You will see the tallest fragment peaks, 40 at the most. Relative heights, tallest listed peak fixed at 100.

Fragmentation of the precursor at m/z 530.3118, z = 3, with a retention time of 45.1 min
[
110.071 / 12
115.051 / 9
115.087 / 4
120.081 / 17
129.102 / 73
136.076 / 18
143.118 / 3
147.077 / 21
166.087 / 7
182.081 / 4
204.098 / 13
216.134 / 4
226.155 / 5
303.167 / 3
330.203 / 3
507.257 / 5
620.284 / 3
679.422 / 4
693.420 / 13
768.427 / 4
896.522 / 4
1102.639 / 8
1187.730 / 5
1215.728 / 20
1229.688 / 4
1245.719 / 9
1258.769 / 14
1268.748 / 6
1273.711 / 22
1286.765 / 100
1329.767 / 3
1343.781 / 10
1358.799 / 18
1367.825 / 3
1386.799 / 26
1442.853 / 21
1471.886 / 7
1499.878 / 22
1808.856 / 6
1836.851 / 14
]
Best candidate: SSKKLTGRLMLAVGGA [0.99]
Modifications: none
Elemental formula: C68H125N21O20S
Mass error: +0.3 ppm
Intensity explained: 49%
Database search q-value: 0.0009
Precursor neutral mass: 1587.914 Da
Order not fixed by the main ion series: S1-K3, L5-M10
Ions assigned: 147.077 [y2] | 204.098 [y3] | 303.167 [b3] | 216.134 [b4++] | 1102.639 [b10] | 1215.728 [b11] | 1286.765 [b12] | 693.420 [b13++] | 1442.853 [b14] | 1499.878 [b15] | 1268.748 [b12-H2O] | 1367.825 [b13-H2O] | 1187.730 [a11] | 1258.769 [a12] | 1471.886 [a15] | 115.051 [GG internal]

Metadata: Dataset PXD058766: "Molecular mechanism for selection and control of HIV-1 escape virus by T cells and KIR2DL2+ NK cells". The study's record names Homo sapiens and Human immunodeficiency virus 1. The study examines how HLA-C*12:02-restricted CD8+ T cells select an HIV-1 Pol escape mutant (PolV472A) and how KIR2DL2+ NK cells recognise cells infected with it. HLA class I immunopeptidomes were profiled from CD4.221-C*12:02 cells infected with wild-type NL4-3 or the PolV472A mutant virus, each sample split into odd and even HPLC fraction pools. Experimental condition: strain: CD4.221-C*12:02; material: B lymphoblastoid cells; treatment: HIV-1 NL4-3 PolV472A infection; genotype: virus Pol V472A mutant; time: 3 days post infection; extract: HLA class I peptides (W6/32 immunoprecipitation); fraction: even fraction pool. These peptides were analyzed without prior protease digestion. Analysis was carried out on Q Exactive HF.